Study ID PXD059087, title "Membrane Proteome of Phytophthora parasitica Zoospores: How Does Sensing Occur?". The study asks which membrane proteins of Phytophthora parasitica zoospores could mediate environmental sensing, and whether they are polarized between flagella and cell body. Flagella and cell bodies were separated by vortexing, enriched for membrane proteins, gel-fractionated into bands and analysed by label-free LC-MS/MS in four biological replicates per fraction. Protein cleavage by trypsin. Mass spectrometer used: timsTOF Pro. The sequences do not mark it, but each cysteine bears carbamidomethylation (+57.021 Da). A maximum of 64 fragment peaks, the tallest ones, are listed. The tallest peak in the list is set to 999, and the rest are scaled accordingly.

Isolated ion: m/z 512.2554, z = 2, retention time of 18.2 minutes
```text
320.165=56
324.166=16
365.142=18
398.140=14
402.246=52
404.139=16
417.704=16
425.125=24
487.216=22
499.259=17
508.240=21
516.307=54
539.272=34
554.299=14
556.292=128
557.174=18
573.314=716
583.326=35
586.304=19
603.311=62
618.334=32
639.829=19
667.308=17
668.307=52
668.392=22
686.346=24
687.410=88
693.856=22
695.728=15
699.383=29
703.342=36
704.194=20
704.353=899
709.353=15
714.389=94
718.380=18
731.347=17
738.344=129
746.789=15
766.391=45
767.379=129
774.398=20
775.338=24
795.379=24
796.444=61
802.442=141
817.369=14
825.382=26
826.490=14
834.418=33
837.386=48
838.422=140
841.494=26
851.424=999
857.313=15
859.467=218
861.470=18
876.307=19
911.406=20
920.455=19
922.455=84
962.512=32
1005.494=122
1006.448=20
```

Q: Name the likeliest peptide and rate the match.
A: {"TAFMGNGLGR": "secure, 99%"}

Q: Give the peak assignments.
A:
320.165  b3
402.246  y4
417.704  y8-NH3++
499.259  y5-NH3
556.292  y6-NH3
573.314  y6
704.353  y7
775.338  b8-NH3
851.424  y8
922.455  y9

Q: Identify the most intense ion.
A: The peak at m/z 851.424 is the ion y8, which here means the last 8 residues (FMGNGLGR), charge 1+.